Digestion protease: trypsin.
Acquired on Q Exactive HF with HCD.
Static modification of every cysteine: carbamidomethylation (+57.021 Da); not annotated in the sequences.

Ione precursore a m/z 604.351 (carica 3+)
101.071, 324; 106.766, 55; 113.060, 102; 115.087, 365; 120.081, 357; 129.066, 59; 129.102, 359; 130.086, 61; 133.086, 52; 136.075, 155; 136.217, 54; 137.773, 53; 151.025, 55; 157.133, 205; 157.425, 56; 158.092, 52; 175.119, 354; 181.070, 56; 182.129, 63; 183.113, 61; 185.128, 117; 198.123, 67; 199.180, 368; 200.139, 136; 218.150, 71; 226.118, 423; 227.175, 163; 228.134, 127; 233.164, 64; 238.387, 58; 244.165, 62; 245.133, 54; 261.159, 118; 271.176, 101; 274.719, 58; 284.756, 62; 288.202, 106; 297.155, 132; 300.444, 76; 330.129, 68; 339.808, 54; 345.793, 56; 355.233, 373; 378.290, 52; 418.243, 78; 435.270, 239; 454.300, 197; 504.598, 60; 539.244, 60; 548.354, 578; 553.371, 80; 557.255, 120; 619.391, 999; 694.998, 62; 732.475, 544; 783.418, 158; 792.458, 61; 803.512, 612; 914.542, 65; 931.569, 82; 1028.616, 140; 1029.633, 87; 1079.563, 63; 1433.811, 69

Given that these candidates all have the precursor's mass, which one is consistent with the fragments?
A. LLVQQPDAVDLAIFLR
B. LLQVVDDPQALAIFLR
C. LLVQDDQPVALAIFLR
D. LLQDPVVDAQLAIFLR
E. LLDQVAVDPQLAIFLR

Best fit: B

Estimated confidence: 99%
Peak identities: 101.071: immonium Q, 120.081: immonium F, 157.133: internal AL-CO, 158.092: y_1-NH3, 175.119: y_1, 185.128: internal AL, 198.123: internal PQ-CO, 199.180: a_2, 200.139: internal QV-CO, 226.118: internal PQ, 227.175: b_2, 228.134: internal QV, 233.164: internal IF-CO, 261.159: internal IF, 271.176: y_2-NH3, 288.202: y_2, 297.155: internal PQA, 330.129: internal VDD, 355.233: b_3, 418.243: y_3-NH3, 435.270: y_3, 454.300: b_4, 548.354: y_4, 553.371: b_5, 619.391: y_5, 732.475: y_6, 783.418: b_7, 803.512: y_7, 914.542: y_8-NH3, 931.569: y_8, 1028.616: y_9, 1079.563: b_10